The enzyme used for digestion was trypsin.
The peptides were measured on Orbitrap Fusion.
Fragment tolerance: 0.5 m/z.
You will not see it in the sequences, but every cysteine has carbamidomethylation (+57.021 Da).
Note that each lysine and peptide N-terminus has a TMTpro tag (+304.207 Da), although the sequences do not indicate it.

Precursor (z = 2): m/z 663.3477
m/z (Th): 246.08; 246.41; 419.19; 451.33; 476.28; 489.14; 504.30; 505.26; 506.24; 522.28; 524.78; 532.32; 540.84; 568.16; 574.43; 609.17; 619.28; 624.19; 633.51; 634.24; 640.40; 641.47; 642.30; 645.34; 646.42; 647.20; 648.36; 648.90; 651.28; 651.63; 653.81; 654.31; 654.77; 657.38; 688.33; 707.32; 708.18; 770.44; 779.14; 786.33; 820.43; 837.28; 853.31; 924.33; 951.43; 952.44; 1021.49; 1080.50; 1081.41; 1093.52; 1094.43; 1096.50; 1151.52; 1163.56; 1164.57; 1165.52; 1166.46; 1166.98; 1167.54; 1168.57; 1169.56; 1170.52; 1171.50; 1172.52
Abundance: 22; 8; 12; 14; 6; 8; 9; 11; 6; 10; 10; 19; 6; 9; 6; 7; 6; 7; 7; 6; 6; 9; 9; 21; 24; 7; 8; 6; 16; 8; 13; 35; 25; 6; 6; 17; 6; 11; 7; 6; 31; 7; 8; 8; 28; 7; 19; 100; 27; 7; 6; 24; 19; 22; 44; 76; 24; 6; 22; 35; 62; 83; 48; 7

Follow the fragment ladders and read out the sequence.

The precursor ion at m/z 663.3477 carries charge 2+, so its neutral mass is 1324.681 Da.

y ladder as read from the C-terminus, with water plus a proton (19.018) as the base:
y2 246.08: +227.06 = a mass that would fit A + R, or L/I + N, or Q + V
y(n) 619.28: +373.20 = an unread stretch
y(n) 837.28: +218.00 = a mass that would fit A + F, or A + M(+15.99), or M + S
y(n) 924.33: +87.05 = S
From the end of the y ladder to the whole peptide (MH+): 401.36 = P with the terminal +304.21

With a proton (1.007) as the starting point, the b ladder from the N-terminus reads:
b(n) 707.32: +706.31 = an unread stretch
b(n) 820.43: +113.11 = L/I
b(n) 951.43: +131.00 = M
b(n) 1080.50: +129.07 = E
b(n) 1151.52: +71.02 = A
What remains between the final b ion and the whole peptide (MH+, less water)? 156.16 = R

Result: PS[gap 218.00]LMEAR, incomplete where a mass is shown. L = Leu or Ile.

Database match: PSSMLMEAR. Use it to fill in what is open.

218.00 = SM (calculated 218.073)
The peptide's calculated mass is 1324.680 Da.

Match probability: 0.99
Matched peaks: [(246.08, "y2"), (619.28, "y5"), (837.28, "y7"), (419.19, "y7++"), (924.33, "y8"), (707.32, "b4"), (820.43, "b5"), (951.43, "b6"), (1080.50, "b7"), (1151.52, "b8"), (489.14, "y4-NH3 or b2"), (654.31, "precursor-H2O++"), (708.18, "b4 iso1"), (952.44, "b6 iso1"), (1081.41, "b7 iso1")]